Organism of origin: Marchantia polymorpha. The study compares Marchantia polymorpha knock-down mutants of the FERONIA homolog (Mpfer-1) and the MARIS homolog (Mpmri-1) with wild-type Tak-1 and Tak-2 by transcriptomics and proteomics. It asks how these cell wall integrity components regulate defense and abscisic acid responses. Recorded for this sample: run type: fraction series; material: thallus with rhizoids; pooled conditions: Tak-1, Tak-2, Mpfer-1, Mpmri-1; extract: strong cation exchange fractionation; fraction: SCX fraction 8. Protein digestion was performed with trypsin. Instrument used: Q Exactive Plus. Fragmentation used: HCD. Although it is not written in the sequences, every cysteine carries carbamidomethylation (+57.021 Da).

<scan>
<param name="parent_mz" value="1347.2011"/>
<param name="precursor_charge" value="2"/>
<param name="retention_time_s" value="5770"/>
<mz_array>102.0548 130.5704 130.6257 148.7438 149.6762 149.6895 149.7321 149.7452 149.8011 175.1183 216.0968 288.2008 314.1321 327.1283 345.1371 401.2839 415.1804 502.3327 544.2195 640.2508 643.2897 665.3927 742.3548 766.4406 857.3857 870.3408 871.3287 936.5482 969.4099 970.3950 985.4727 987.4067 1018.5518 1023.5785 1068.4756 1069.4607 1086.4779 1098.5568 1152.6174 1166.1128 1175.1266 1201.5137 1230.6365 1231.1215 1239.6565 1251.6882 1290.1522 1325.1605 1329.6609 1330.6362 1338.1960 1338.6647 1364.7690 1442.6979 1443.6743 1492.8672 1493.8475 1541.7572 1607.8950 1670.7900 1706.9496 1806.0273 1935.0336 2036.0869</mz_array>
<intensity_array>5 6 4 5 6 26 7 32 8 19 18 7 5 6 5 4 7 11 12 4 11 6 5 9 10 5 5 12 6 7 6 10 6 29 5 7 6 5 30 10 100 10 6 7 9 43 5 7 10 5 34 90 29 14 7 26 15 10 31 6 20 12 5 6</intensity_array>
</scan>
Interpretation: NTEPSETEVVDKIVESGLTYTIIR, probability 0.99
Molecular formula: C117H193N29O43 | Explained intensity: 82% | Backbone bonds with an ion: 20 of 23 | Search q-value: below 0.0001 | Organism: Marchantia polymorpha | Order not shown by the fragments: P4-E6, G17-L18
Fragment assignments:
ion	m/z
y21^2+	1175.1266
p-NH3^2+	1338.6647
y11	1251.6882
p-H2O^2+	1338.1960
y14	1607.8950
y10	1152.6174
y9	1023.5785
y12	1364.7690
y13	1492.8672
y15	1706.9496
y1	175.1183
b2	216.0968
b13	1442.6979
int. PSETE	544.2195
y16	1806.0273
y8	936.5482
int. PSETEV	643.2897
y4	502.3327
y21-H2O^2+	1166.1128
b14	1541.7572
b11	1201.5137
b9	987.4067
y6	766.4406
y22^2+	1239.6565
b9-NH3	970.3950
y22-NH3^2+	1231.1215
int. TEPS	415.1804
y2	288.2008
b10-NH3	1069.4607
b10	1086.4779
y18^2+	1018.5518
b3-H2O	327.1283
y5	665.3927
y22-H2O^2+	1230.6365
b15	1670.7900
y18	2036.0869
b9-H2O	969.4099
b8-NH3	871.3287
b8-H2O	870.3408
b3	345.1371
y17	1935.0336
y23^2+	1290.1522
b10-H2O	1068.4756
int. EPS	314.1321
Imm-E	102.0548
y3	401.2839
b6-H2O	640.2508